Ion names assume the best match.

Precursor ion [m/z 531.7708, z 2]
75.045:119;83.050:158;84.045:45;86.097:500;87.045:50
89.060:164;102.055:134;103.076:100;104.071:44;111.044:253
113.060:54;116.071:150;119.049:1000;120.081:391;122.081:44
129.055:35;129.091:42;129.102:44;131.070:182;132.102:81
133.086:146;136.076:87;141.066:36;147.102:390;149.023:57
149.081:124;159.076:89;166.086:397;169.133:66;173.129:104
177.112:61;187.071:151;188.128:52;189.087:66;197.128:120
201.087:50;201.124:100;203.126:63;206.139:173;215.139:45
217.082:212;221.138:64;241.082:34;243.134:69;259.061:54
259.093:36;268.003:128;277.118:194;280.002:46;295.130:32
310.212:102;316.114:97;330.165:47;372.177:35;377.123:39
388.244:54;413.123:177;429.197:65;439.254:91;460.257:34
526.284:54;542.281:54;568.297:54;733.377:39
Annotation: E-H2O immonium at 84.045 | L/I immonium at 86.097 | E immonium at 102.055 | F immonium at 120.081 | y1 at 166.086 | a2 at 189.087 | b2 at 217.082 | y2-H2O at 277.118 | y2 at 295.130 | IPV internal at 310.212 | b3 at 330.165 | LEE internal at 372.177 | EIPV internal at 439.254 | b5 at 526.284 | PVLEE internal at 568.297 | y6 at 733.377
Candidates, best first:
- SEIPVLEEF, probability 99%
Mods: none | Elemental formula: C49H75N9O17 | Monoisotopic mass: 1061.5281 Da | Mass error: -1.0 ppm | Intensity explained: 31% | Cleavages seen: 5 of 8 | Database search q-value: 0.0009 | Organism: Homo sapiens

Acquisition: Sample source (organism): Homo sapiens. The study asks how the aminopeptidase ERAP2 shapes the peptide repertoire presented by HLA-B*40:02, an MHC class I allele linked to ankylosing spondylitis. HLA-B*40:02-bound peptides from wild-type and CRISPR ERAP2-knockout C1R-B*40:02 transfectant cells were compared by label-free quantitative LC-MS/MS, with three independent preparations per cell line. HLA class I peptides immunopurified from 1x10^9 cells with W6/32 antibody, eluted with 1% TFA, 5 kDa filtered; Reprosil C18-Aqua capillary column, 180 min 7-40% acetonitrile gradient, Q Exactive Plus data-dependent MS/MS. Conditions of this sample: strain: HMy2.C1R transfected with HLA-B*40:02; material: B lymphoblastoid cells; extract: HLA class I-bound peptides (W6/32 immunoaffinity, acid elution). These are peptides measured without any protease digest. Method used for fragmentation: HCD.